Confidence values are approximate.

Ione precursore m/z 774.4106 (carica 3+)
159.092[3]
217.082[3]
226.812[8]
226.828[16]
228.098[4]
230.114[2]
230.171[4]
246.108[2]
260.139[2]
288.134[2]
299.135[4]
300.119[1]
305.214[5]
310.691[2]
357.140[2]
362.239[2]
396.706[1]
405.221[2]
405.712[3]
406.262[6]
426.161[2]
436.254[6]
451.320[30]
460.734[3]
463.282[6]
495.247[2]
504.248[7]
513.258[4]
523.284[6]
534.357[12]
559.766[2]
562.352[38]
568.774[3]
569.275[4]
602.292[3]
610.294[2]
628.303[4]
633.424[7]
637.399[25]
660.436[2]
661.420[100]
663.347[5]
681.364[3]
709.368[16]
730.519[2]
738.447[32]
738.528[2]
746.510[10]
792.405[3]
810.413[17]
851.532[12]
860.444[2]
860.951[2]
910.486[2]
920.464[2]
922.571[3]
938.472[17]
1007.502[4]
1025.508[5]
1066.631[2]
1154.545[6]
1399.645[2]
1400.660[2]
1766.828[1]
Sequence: [+304.2071]-MSWTQSETGSAITWK[+304.2071]
Match confidence: 99%
Close rivals: none
Modified residues: a TMTpro tag on the N-terminus and a TMTpro tag on K15; Chemical formula: C91[13C]14H163N21[15N]4O31S; Calculated monoisotopic mass: 2320.2019 Da; Bonds covered: 13 of 14; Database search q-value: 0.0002; Order not shown by the fragments: G9-S10
Annotation:
y1: 451.320
y2: 637.399
y3: 738.447
y4: 851.532
y5: 922.571
y7: 1066.631
b1: 436.254
b2: 523.284
b3: 709.368
b4: 810.413
b5: 938.472
b6: 1025.508
b7: 1154.545
b10: 1399.645
y2-NH3^2: 310.691
b4-H2O: 792.405
b5-H2O: 920.464
b6-H2O: 1007.502
a3: 681.364
int TGS-H2O: 228.098
int TGS: 246.108
W immonium: 159.092
intact tag: 305.214
b10+i: 1400.660

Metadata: The protein sample was treated with trypsin for digestion. These spectra were measured on Orbitrap Fusion Lumos.